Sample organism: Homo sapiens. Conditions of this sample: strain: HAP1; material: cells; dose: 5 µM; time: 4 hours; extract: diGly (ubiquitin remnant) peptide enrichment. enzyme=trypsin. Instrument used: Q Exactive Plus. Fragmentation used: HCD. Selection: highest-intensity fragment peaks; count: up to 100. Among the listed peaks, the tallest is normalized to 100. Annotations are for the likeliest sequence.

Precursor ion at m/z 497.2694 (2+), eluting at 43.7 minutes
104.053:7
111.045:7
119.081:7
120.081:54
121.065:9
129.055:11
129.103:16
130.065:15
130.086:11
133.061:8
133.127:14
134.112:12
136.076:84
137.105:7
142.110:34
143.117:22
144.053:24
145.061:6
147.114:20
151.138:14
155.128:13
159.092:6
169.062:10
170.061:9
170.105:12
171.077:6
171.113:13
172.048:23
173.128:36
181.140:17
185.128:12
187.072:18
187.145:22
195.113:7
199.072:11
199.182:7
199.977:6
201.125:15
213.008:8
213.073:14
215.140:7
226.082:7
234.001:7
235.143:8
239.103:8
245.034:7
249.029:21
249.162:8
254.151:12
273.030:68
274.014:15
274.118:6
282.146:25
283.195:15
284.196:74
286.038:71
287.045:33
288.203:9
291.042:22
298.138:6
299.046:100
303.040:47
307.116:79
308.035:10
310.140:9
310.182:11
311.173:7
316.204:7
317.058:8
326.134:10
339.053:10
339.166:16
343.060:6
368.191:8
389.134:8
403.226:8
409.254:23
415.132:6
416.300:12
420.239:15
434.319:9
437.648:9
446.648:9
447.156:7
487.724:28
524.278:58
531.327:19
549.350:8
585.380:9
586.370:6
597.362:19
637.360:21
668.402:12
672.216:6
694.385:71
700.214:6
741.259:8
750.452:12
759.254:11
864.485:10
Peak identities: y6 at 694.385 | y4 at 524.278 | b3-H2O at 282.146 | y3 at 409.254 | y5 at 637.360 | b2 at 187.072 | y1 at 181.140 | b4-H2O at 339.166 | y2 at 310.182 | b2-H2O at 169.062 | y8 at 864.485
Best candidate: EGLGLDVER[+6.0201]
P(correct): 99%
Formula: C35[13C]6H70N12O16; Theoretical neutral mass: 992.5234 Da; Mass error: +0.8 ppm; Protein match: NF-kappa-B-repressing factor (NKRF, O15226); Order not fixed by the main ion series: none